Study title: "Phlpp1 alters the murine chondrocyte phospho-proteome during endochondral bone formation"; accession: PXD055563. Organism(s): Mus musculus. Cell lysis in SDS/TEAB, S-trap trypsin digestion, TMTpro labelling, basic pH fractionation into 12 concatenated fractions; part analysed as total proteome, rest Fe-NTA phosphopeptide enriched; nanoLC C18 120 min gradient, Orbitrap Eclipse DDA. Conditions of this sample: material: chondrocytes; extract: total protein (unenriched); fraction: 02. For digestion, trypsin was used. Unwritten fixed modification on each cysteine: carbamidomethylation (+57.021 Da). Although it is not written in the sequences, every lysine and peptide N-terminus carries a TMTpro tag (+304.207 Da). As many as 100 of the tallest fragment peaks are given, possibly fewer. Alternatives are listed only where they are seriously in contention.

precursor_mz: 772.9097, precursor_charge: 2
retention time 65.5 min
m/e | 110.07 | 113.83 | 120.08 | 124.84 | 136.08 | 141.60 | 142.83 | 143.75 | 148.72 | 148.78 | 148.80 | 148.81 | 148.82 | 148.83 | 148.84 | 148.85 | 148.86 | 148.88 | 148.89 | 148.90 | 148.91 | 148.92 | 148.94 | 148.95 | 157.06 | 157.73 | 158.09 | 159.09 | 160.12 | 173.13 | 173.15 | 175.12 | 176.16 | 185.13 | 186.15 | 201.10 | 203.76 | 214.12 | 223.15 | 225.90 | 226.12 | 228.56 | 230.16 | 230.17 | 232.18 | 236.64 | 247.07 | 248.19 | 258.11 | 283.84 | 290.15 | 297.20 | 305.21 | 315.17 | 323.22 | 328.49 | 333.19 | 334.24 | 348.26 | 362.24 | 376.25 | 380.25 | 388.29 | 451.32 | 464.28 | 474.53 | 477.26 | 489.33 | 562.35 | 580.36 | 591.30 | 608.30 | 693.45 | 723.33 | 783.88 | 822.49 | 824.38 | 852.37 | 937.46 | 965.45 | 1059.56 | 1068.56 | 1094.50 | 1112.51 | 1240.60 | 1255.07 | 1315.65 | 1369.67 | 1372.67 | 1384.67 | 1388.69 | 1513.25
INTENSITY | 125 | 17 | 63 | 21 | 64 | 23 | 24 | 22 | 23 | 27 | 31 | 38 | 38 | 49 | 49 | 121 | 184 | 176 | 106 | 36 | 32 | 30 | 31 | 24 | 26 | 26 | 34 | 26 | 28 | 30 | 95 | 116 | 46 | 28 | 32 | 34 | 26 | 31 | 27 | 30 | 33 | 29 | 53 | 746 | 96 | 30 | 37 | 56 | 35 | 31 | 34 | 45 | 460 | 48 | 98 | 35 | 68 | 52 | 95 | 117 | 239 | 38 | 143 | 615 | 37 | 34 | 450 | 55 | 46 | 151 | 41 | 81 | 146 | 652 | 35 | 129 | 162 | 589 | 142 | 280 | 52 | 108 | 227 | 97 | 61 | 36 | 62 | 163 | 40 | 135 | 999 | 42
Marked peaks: 451.32: y1 +K; 580.36: y2 +E; 693.45: y3 +L; 822.49: y4 +E; 1068.56: y6 +MD; 362.24: b1 +G; 477.26: b2 +D; 608.30: b3 +M; 723.33: b4 +D; 852.37: b5 +E; 965.45: b6 +L; 1094.50: b7 +E; 562.35: y2-18; 334.24: a1; 824.38: a5; 937.46: a6; 305.21: tag ion
Peptide candidates: {"GDMDELEK": 0.99}
Modified residues: only the fixed ones
Chemical formula: C53[13C]14H111N11[15N]4O23S
Theoretical neutral mass: 1543.8049 Da
Precursor mass error: -0.0 ppm
Explained intensity: 43%
Bonds covered: 7 of 7
From protein: Structural maintenance of chromosomes protein 1A (Smc1a, Q9CU62)
Taxon: Mus musculus
Measured neutral mass: 1543.805 Da
Residues the ladder does not order: none